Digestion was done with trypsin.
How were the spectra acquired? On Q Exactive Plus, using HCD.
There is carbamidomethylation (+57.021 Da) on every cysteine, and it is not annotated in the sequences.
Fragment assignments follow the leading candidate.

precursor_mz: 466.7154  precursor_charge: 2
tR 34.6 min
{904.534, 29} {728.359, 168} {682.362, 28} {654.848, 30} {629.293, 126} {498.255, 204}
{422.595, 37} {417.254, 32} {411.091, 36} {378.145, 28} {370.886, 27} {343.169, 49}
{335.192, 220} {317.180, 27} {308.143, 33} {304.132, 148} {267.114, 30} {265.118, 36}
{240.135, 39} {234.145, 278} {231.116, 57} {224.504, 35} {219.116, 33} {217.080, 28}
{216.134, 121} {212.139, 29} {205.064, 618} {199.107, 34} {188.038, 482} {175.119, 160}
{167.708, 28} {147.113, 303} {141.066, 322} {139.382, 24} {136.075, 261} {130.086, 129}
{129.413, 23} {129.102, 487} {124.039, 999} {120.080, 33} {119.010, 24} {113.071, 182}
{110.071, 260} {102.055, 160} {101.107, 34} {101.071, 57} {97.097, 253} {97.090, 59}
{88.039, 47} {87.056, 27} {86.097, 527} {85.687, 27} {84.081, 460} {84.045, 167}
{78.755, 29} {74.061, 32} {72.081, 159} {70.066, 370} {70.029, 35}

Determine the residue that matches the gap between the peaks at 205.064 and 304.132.
The residue matching the gap of 99.068 is valine (V), residue mass 99.068.

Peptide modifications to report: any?
Yes; oxidation on M2.

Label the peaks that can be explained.
  147.11 y1
  234.15 y2
  335.19 y3
  498.26 y4
  629.29 y5
  728.36 y6
  205.06 b2
  304.13 b3
  129.10 y1-H2O
  130.09 y1-NH3
  216.13 y2-H2O
  317.18 y3-H2O
  141.07 b2-CH4SO
  240.14 b3-CH4SO
  72.08 imm(V)
  74.06 imm(T)
  84.08 imm(K-NH3)
  101.11 imm(K)
  136.08 imm(Y)

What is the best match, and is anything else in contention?
GM[+15.9949]VMYTSK
Probability correct: 0.99

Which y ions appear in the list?
y1, y2, y3, y4, y5 and y6.